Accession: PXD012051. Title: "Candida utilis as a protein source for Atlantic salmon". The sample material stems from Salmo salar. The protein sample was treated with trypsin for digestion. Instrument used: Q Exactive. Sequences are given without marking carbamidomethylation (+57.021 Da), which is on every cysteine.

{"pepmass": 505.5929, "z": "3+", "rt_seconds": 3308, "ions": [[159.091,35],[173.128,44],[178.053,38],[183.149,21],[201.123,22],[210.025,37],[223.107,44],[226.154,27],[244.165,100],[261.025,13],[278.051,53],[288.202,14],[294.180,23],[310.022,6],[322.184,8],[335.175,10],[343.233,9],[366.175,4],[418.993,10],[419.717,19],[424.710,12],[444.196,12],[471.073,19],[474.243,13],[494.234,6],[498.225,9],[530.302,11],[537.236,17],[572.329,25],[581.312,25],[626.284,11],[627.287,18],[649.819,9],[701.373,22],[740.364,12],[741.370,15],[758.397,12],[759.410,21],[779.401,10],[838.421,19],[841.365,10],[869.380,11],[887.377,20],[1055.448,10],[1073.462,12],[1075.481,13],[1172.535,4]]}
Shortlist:
#1 PGTTHTYEWVVPK (confidence 0.80)
#2 anything else (confidence 0.20)
Precursor neutral mass: 1513.757 Da
Peak labels:
159.091  W immonium
226.154  y2-H2O
244.165  y2
343.233  y3
444.196  b8^2
494.234  b5
537.236  b9^2
869.380  b8-H2O
1055.448  b9-H2O
1073.462  b9
1172.535  b10